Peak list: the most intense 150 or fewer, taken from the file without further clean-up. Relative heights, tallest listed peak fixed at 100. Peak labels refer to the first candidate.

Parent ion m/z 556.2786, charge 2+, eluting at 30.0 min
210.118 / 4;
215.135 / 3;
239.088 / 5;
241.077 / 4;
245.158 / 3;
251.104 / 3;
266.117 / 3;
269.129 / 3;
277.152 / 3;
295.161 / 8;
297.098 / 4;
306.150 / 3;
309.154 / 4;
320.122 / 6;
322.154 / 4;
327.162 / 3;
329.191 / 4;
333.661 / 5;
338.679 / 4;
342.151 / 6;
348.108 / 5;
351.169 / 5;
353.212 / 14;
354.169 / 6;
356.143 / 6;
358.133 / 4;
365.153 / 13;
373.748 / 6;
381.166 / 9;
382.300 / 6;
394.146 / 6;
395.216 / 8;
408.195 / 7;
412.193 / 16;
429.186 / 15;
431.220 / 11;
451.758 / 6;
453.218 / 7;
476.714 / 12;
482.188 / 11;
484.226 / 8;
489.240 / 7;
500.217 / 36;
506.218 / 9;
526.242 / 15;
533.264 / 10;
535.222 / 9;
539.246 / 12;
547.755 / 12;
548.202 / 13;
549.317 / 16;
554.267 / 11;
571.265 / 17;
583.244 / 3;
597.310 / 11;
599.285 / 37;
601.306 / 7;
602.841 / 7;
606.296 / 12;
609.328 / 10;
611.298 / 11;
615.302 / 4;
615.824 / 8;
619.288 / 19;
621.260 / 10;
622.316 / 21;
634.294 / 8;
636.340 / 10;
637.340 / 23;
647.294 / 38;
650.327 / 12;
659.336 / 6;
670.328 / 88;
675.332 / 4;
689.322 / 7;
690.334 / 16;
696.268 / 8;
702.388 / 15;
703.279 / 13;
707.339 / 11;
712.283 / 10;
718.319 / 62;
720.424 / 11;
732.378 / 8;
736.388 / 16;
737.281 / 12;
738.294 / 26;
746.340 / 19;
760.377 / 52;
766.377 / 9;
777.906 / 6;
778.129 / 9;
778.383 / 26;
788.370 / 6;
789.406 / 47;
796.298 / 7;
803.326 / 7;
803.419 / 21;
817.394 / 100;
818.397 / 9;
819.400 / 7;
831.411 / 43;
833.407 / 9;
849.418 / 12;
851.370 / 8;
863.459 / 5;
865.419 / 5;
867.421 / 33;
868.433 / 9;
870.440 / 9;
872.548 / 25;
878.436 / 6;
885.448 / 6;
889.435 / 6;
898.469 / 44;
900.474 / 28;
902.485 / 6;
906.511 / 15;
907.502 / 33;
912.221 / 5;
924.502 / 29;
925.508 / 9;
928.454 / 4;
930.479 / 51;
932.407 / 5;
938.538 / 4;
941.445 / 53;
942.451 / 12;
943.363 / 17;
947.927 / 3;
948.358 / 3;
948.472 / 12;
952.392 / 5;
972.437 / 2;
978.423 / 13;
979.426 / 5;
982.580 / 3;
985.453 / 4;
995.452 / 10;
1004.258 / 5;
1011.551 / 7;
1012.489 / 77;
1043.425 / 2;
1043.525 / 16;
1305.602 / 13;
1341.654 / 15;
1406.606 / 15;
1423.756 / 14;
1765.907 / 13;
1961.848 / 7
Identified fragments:
m/z 295.161: y2 +LY
m/z 650.327: y5 +HAF
m/z 778.383: y6 +Q
m/z 941.445: y7 +Y
m/z 1012.489: y8 +A
m/z 599.285: b5
m/z 670.328: b6 +A
m/z 817.394: b7 +F
m/z 930.479: b8 +L
m/z 277.152: y2-H2O
m/z 995.452: y8-NH3
m/z 789.406: a7
m/z 902.485: a8
m/z 429.186: int(YQH)
m/z 484.226: int(QHAF)
m/z 500.217: int(AYQH)
m/z 818.397: b7 M+1
m/z 819.400: b7 M+2
m/z 942.451: y7 M+1
Match: VAYQHAFLY (prob. 99%)
PTMs: none; Formula: C55H74N12O13; Calculated mass: 1110.5498 Da; Explained intensity: 29%; Bonds covered: 8 of 8; Protein match: Nucleolar complex protein 2 homolog (NOC2L, Q9Y3T9); Location: 372-380; Protein's organism: Homo sapiens; Residues whose order the peaks leave open: none

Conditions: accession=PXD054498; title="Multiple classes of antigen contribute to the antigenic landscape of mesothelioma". The sample was sourced from Homo sapiens. Sample details: material: pleural effusion cells; clinical group: epithelioid malignant pleural mesothelioma; extract: HLA class I peptides (W6/32 immunoprecipitation). No protease step here; the peptides were measured undigested. The data come from Bruker Daltonics timsTOF series.